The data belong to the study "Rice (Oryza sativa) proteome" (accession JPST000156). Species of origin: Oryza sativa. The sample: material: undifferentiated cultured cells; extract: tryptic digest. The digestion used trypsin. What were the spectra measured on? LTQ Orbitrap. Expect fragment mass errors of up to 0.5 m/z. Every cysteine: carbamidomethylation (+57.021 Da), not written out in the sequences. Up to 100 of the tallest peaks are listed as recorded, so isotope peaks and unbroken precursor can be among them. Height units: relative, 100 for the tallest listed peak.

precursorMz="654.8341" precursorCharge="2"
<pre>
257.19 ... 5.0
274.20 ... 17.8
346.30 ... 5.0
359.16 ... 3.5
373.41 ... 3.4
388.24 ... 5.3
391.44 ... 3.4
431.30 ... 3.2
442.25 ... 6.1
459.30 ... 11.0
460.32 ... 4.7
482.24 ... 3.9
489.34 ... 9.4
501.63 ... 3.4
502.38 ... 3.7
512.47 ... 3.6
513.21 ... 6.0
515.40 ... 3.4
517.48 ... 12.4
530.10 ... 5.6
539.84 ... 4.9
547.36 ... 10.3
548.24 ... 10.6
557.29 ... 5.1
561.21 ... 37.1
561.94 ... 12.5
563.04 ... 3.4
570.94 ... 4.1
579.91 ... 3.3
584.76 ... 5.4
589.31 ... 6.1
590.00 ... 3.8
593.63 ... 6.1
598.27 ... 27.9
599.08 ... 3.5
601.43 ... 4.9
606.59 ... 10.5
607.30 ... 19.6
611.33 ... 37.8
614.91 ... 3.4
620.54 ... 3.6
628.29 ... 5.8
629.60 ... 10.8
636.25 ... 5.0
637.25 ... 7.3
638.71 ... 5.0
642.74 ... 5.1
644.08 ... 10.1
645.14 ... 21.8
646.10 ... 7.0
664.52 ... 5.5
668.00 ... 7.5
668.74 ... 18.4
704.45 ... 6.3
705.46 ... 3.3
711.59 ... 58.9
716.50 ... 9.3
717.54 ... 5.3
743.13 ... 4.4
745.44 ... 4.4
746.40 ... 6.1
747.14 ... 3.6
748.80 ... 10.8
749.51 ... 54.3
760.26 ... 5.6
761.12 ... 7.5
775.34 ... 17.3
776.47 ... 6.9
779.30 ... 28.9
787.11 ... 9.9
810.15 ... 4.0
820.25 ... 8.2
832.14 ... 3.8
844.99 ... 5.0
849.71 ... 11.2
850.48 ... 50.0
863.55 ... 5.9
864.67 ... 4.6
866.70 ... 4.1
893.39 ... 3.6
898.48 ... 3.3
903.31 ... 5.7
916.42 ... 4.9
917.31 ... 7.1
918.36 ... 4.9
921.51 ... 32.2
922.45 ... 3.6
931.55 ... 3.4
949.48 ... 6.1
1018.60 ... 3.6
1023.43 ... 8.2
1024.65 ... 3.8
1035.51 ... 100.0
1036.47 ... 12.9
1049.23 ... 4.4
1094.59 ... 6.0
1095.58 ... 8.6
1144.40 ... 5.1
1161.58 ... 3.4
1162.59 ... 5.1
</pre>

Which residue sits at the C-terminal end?
K = lysine.

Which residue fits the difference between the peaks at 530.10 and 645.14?
A difference of 115.04 is observed; it matches aspartate (D), residue mass 115.03.

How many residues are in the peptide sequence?
12 residues in total.

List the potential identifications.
{"ICNAADFGSILK": "99%"}

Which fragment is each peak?
373.41 [y3], 517.48 [y5], 664.52 [y6], 779.30 [y7], 850.48 [y8], 921.51 [y9], 1035.51 [y10], 598.27 [y11^2], 274.20 [b2], 388.24 [b3], 459.30 [b4], 530.10 [b5], 645.14 [b6], 1162.59 [b11], 513.21 [b5-NH3], 628.29 [b6-NH3], 775.34 [b7-NH3], 431.30 [a4], 646.10 [b6 isotope], 776.47 [b7-NH3 isotope], 922.45 [y9 isotope], 1036.47 [y10 isotope]

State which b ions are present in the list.
b2, b3, b4, b5, b6 and b11.

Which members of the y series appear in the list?
y3, y5, y6, y7, y8, y9, y10 and y11.

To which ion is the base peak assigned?
Identity of m/z 1035.51: y10 - the last 10 residues (NAADFGSILK), charge 1+.

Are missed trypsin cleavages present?
No site was missed.